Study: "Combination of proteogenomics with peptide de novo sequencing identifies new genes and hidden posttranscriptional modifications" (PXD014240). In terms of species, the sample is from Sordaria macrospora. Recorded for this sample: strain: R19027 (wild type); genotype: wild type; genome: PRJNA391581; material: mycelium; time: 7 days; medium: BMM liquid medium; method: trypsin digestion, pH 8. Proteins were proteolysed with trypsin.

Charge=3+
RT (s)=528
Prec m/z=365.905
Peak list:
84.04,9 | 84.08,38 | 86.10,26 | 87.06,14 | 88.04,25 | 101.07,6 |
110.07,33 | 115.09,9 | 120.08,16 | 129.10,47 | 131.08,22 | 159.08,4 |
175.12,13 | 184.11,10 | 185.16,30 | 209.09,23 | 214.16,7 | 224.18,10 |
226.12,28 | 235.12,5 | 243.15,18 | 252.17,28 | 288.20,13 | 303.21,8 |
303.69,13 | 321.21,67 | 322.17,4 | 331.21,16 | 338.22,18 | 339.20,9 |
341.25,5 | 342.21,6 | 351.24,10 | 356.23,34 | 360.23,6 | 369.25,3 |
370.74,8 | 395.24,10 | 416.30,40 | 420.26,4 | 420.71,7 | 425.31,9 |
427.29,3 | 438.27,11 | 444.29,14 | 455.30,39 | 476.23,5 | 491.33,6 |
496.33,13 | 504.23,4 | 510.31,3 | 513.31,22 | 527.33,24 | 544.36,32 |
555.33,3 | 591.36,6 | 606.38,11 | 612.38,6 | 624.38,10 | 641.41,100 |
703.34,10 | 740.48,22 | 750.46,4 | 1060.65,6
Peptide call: NKLVPQLRK
How sure: 99%
Matched intensity: 58%
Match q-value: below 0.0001
Protein match: Activator of Hsp90 ATPase AHSA1-like N-terminal domain-containing protein (SMACR_00671, A0A8S8ZWQ8)
Residues: 123-131
Observed mass: 1094.693 Da
Explained peaks: 641.41 y5, 321.21 y5^2, 129.10 y1-H2O, 416.30 y3, 455.30 b4, 84.08 K-NH3 immonium, 356.23 b3, 544.36 y4, 226.12 b2-NH3, 86.10 L/I immonium, 527.33 y4-NH3, 740.48 y6, 243.15 b2, 338.22 b3-H2O, 87.06 a1, 438.27 b4-NH3, 624.38 y5-NH3, 84.04 Q-NH3 immonium, 339.20 b3-NH3, 370.74 y6^2, 303.21 y2, 491.33 y8^2, 360.23 precursor-NH3^3, 101.07 Q immonium, 341.25 KLV internal